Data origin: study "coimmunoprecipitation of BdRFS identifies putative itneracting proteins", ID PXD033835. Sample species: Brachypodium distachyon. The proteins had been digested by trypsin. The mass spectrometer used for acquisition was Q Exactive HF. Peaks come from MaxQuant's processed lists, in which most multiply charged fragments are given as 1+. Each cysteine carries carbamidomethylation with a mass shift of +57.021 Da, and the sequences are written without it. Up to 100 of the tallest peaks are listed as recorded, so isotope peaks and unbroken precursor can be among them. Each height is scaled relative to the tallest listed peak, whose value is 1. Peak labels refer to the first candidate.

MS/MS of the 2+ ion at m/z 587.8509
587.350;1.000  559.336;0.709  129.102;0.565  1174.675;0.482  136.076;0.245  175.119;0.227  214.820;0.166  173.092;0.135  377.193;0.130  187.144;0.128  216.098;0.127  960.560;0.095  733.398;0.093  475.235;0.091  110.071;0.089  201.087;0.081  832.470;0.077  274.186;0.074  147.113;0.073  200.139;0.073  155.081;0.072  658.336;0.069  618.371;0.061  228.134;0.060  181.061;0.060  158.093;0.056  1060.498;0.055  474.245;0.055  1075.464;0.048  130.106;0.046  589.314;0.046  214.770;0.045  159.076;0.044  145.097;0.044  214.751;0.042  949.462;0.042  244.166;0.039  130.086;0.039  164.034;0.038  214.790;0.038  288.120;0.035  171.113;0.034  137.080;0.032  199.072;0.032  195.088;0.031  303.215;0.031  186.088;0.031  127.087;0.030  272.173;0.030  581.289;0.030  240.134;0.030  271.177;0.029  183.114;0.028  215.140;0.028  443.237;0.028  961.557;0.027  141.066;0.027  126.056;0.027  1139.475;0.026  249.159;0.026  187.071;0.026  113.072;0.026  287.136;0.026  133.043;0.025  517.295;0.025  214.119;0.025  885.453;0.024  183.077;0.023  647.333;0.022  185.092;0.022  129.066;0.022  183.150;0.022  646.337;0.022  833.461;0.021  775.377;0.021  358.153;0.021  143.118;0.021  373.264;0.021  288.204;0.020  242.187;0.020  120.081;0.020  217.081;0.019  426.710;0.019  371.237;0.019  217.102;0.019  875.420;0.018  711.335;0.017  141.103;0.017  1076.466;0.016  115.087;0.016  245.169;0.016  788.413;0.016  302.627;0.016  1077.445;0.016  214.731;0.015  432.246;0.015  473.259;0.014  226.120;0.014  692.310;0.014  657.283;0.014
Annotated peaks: 120.081 -> F immonium, 158.093 -> y1-NH3, 175.119 -> y1, 187.144 -> a2, 215.140 -> b2, 272.173 -> y2, 618.371 -> y5, 733.398 -> y6, 832.470 -> y7, 960.560 -> y8, 961.557 -> y8 M+1
Match: TIKVDFAKPR [0.90]
Precursor error: +0.2 ppm
Explained intensity: 12%
Source protein: RRM domain-containing protein (LOC100839716, A0A0Q3FGE0)
Measured neutral mass: 1173.687 Da
Residues whose order the peaks leave open: T1-I2, F6-K8